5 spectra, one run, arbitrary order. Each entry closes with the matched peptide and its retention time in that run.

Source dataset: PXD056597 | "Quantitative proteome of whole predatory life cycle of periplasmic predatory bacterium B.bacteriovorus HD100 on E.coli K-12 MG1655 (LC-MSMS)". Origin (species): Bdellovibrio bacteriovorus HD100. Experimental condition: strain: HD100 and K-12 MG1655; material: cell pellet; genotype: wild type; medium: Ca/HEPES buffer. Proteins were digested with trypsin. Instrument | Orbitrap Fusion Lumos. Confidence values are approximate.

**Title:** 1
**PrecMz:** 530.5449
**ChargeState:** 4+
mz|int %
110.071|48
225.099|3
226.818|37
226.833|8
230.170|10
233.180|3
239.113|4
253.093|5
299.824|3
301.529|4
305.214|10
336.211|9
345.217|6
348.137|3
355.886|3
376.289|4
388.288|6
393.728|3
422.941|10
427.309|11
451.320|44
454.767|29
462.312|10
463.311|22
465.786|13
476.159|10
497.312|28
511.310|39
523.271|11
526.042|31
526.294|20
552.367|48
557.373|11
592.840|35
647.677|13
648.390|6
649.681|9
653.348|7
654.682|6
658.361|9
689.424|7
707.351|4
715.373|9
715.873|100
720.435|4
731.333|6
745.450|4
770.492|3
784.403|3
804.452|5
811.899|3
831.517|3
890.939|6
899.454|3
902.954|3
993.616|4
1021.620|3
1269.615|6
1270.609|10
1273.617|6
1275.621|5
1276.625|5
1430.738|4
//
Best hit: [+304.2071]-RLYGNLYMDHTK[+304.2071], 99%
Assigned peaks: Imm-H at 110.071; int(DH-CO) at 225.099; int(HT) at 239.113; int(DH) at 253.093; cleaved tag at 305.214; y3-H2O^2 at 336.211; y3^2 at 345.217; y4-H2O^2 at 393.728; y1 at 451.320; b5^2 at 454.767; b6^2 at 511.310; b10^3 at 523.271; prec-H2O^4 at 526.042; prec-NH3^4 at 526.294; y2 at 552.367; b2-NH3 at 557.373; b7^2 at 592.840; b8^2 at 658.361; y3 at 689.424; b9^2 at 715.873; b3-NH3 at 720.435; b10^2 at 784.403; y4 at 804.452; b9 at 1430.738
RT (min): 54.8

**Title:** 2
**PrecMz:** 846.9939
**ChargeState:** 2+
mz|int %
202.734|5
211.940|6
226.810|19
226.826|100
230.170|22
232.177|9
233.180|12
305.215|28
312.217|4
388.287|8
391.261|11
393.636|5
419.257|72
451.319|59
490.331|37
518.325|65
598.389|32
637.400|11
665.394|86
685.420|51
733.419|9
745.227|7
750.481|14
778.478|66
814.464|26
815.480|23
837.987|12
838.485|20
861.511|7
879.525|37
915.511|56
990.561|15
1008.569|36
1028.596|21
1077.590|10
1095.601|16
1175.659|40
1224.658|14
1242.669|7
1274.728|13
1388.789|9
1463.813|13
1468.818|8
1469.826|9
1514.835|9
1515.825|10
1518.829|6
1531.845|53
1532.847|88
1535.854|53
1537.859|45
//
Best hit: [+304.2071]-NVFITESFK[+304.2071], 99%
Assigned peaks: cleaved tag at 305.215; a1 at 391.261; b1 at 419.257; y1 at 451.319; a2 at 490.331; b2 at 518.325; y2 at 598.389; a3 at 637.400; b3 at 665.394; y3 at 685.420; a4 at 750.481; b4 at 778.478; y4 at 814.464; prec-H2O^2 at 837.987; prec-NH3^2 at 838.485; b5-H2O at 861.511; b5 at 879.525; y5 at 915.511; b6-H2O at 990.561; b6 at 1008.569; y6 at 1028.596; b7-H2O at 1077.590; b7 at 1095.601; y7 at 1175.659; b8-H2O at 1224.658; b8 at 1242.669; y8 at 1274.728
RT (min): 77.3

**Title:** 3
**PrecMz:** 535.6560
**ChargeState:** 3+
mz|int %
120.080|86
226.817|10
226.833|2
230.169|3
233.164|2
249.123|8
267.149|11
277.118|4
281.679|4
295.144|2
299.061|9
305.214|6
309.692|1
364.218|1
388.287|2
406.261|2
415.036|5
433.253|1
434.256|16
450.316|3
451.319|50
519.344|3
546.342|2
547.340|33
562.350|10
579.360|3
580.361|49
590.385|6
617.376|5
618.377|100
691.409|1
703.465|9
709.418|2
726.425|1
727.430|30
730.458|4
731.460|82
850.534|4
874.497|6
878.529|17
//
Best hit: [+304.2071]-ELALFFEK[+304.2071], 99%
Assigned peaks: Imm-F at 120.080; int(FE-CO) at 249.123; int(FF-CO) at 267.149; int(FE) at 277.118; y2-H2O^2 at 281.679; int(FF) at 295.144; cleaved tag at 305.214; y3^2 at 364.218; a1 at 406.261; b1 at 434.256; y1 at 451.319; a2 at 519.344; b2 at 547.340; y2-H2O at 562.350; y2 at 580.361; a3 at 590.385; b3 at 618.377; a4 at 703.465; y3-H2O at 709.418; y3 at 727.430; b4 at 731.460; a5 at 850.534; y4 at 874.497; b5 at 878.529
RT (min): 88.2

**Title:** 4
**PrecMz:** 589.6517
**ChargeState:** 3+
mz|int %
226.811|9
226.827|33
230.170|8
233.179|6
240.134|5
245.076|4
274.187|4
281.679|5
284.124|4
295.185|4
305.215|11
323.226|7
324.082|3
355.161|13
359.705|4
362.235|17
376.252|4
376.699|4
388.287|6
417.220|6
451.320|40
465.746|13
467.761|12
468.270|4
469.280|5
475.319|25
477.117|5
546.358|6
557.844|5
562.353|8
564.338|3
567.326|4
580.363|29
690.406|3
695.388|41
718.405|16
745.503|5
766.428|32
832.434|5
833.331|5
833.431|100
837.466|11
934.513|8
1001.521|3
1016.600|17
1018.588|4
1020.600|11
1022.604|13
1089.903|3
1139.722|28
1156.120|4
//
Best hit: [+304.2071]-GLNEDPAADEK[+304.2071], 99%
Assigned peaks: int(PAA) at 240.134; int(ED) at 245.076; y2-H2O^2 at 281.679; int(DPA) at 284.124; cleaved tag at 305.215; int(DPAA) at 355.161; b1 at 362.235; y1 at 451.320; y6^2 at 467.761; b2 at 475.319; y2-H2O at 562.353; y2 at 580.363; a4 at 690.406; y3 at 695.388; b4 at 718.405; y4 at 766.428; b5 at 833.431; y5 at 837.466; y6 at 934.513; b7 at 1001.521
RT (min): 48.4

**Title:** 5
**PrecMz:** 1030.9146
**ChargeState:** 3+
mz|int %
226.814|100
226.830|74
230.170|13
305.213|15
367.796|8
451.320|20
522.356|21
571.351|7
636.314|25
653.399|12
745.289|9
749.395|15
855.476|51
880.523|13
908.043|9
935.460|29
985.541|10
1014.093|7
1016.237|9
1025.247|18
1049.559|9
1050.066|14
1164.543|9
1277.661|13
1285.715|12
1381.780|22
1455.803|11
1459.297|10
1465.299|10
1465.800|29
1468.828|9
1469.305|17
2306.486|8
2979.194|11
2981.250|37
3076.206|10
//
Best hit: [+304.2071]-SEDIADATGIK[+304.2071]PYQLLNMAK[+304.2071], 99%
Assigned peaks: cleaved tag at 305.213; y1 at 451.320; y2 at 522.356; b3 at 636.314; y3 at 653.399; b4 at 749.395; b11^2 at 855.476; y5 at 880.523; b6 at 935.460; b13^2 at 985.541; prec-NH3^3 at 1025.247; b14^2 at 1049.559; b14^2 M+1 at 1050.066; b10 at 1277.661; y18^2 at 1285.715; y9 at 1381.780
RT (min): 84.8